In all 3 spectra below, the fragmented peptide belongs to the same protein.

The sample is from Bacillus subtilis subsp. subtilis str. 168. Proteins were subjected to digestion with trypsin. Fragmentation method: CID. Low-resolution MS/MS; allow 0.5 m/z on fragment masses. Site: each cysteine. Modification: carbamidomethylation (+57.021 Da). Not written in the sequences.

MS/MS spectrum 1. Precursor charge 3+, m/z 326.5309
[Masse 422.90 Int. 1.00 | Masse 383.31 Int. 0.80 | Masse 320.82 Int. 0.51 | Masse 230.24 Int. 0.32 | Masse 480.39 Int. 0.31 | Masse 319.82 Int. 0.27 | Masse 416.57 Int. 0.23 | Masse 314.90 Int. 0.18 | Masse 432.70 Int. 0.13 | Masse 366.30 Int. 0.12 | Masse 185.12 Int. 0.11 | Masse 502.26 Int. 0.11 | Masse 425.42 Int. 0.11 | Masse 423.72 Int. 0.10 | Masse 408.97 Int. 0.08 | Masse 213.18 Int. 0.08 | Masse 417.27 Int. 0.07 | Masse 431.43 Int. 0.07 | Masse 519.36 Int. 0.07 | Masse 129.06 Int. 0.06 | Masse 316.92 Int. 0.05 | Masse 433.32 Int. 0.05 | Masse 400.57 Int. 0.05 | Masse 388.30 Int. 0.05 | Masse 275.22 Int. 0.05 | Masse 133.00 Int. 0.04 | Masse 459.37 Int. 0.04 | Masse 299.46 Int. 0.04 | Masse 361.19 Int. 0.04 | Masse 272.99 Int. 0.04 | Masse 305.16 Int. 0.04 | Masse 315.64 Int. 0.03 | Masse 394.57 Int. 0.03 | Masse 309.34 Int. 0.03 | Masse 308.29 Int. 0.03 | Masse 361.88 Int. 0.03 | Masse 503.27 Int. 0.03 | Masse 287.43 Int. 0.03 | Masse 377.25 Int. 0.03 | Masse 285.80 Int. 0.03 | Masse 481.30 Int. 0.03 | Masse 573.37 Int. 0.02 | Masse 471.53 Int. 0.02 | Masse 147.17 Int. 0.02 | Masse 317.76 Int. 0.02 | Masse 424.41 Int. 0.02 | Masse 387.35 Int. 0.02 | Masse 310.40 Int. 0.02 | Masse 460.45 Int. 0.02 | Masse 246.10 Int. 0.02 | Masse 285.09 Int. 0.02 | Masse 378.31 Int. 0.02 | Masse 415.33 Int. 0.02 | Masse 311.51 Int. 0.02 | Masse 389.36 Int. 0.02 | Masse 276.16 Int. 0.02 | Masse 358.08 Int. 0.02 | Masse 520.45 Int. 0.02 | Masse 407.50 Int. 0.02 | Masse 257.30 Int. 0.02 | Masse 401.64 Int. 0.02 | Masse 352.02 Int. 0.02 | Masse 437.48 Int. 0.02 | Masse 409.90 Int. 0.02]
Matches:
#1 KQFDAIKK (confidence 99%)
Matched peaks:
147.17,y1
230.24,y4²⁺
275.22,y2
320.82,precursor-H2O³⁺
388.30,y3
389.36,y3 13C
416.57,b7²⁺ or y7-H2O²⁺
425.42,y7²⁺
459.37,y4
502.26,b4-NH3
503.27,b4-NH3 13C
519.36,b4
520.45,b4 13C

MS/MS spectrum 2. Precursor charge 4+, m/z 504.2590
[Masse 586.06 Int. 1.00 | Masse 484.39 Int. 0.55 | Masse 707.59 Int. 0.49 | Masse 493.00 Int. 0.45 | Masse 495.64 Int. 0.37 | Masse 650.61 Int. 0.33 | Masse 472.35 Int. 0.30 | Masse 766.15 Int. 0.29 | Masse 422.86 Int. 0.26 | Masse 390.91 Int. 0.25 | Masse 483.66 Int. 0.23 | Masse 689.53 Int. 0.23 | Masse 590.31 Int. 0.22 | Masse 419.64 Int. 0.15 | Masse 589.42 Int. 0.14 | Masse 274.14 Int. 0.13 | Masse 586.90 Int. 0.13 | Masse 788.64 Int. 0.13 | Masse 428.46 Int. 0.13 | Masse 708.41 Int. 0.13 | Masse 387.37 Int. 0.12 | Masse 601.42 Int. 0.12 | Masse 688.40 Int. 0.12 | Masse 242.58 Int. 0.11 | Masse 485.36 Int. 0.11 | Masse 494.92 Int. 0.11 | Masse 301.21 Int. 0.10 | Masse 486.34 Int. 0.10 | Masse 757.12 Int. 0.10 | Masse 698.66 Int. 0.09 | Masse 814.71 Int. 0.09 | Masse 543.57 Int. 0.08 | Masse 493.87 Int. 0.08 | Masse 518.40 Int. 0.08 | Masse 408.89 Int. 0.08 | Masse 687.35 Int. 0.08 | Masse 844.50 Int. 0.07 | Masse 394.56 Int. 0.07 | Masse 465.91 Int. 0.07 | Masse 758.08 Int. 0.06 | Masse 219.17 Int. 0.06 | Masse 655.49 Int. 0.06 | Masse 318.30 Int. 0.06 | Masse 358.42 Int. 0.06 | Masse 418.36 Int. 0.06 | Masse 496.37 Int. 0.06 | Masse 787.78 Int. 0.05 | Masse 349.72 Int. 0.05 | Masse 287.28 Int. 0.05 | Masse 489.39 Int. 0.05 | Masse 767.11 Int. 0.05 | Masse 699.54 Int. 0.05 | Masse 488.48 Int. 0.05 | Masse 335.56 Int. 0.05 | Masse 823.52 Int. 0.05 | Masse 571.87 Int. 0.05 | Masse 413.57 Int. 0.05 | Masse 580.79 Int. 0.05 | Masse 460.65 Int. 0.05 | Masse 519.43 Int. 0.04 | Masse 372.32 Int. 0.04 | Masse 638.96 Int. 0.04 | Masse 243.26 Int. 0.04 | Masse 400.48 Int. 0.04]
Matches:
#1 TKEIENEWEQKDPLVR (confidence 99%)
Matched peaks:
274.14,y2
301.21,b5²⁺
387.37,y3
422.86,b7²⁺
472.35,b4
484.39,y4
485.36,y4 13C
493.00,y8²⁺
543.57,b13³⁺
586.06,y9²⁺
601.42,b5
650.61,y10²⁺
707.59,y11²⁺
757.12,b12-H2O²⁺
766.15,b12²⁺
814.71,b13²⁺
844.50,b7

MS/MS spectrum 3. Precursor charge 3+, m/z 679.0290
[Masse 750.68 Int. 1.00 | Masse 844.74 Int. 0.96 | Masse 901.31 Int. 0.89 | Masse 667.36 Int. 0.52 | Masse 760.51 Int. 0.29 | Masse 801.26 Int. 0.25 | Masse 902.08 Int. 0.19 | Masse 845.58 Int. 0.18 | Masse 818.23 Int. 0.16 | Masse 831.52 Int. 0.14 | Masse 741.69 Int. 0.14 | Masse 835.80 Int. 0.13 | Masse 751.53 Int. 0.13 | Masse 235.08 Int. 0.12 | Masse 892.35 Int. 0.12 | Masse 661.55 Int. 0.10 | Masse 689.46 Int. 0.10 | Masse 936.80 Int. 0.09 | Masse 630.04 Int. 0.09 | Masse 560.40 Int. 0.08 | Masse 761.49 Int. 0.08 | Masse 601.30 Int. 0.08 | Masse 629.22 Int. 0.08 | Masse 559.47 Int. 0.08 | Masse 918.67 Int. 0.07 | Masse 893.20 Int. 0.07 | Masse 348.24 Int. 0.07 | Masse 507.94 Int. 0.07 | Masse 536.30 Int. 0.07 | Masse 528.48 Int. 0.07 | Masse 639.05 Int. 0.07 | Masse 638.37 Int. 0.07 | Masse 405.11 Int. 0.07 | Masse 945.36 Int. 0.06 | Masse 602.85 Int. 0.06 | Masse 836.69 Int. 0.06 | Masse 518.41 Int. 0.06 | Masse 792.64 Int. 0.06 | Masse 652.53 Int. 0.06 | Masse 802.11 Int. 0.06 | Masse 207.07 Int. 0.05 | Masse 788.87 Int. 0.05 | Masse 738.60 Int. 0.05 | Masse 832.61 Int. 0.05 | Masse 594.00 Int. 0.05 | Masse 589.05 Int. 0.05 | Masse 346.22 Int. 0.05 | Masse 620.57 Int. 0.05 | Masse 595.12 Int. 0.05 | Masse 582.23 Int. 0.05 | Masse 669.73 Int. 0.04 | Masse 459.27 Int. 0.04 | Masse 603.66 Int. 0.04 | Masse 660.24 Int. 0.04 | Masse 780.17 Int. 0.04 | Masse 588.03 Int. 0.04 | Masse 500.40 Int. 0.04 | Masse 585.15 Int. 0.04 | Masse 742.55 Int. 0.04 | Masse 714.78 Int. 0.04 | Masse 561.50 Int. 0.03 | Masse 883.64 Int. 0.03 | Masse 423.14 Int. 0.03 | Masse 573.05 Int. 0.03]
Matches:
#1 YAISTPVEKQSAAETIAQK (confidence 99%)
Matched peaks:
235.08,b2
346.22,y3
348.24,b3
459.27,y4
536.30,b5
559.47,b10²⁺
560.40,y5
561.50,y5 13C
588.03,y11²⁺
602.85,b11²⁺
638.37,b12²⁺
652.53,y12²⁺
689.46,y6
738.60,b14²⁺
741.69,y14-H2O²⁺
750.68,y14²⁺
760.51,y7
761.49,y7 13C
801.26,y15²⁺
831.52,y8
832.61,y8 13C
844.74,y16²⁺
901.31,y17²⁺
918.67,y9
936.80,y18²⁺

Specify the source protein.
Pyruvate dehydrogenase E1 component subunit alpha (pdhA, P21881).

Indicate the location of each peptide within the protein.
KQFDAIKK (14-21), YAISTPVEKQSAAETIAQK (207-225), TKEIENEWEQKDPLVR (286-301).

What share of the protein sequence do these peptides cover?
Out of 371 residues, 43; that is 12%.